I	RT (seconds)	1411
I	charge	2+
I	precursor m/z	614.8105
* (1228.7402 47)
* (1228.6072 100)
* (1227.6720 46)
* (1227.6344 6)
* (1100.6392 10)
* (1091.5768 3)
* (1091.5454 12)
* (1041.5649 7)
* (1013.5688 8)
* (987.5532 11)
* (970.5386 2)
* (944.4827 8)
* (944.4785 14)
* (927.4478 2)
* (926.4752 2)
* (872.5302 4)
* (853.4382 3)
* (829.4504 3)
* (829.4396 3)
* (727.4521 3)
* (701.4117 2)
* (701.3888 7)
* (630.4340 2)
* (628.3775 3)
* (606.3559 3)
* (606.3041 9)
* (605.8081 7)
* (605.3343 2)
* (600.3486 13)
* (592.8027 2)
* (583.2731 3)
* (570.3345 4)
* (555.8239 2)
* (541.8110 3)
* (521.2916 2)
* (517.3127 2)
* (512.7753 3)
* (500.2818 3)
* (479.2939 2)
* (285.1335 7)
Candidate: HFDQTPSIGAR (confidence 0.99)
Modifications: none
Elemental formula: C53H81N17O17
Theoretical neutral mass: 1227.5996 Da
Error: +5.5 ppm
Fragment assignments: y6 at 600.3486, y7 +T at 701.3888, y8 +Q at 829.4504, y9 +D at 944.4785, y10 +F at 1091.5454, b2 +HF at 285.1335, y9-18 at 926.4752, y9-17 at 927.4478, precursor at 1228.6072

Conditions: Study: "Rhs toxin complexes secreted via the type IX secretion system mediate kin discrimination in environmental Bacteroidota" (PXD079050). The sample analysed here came from Chryseobacterium nematophagum. Conditions of this sample: material: culture supernatant (secreted proteins); genotype: wild type; time: overnight culture; extract: TCA precipitation. The proteins were cleaved with trypsin. Note that the instrument was timsTOF HT.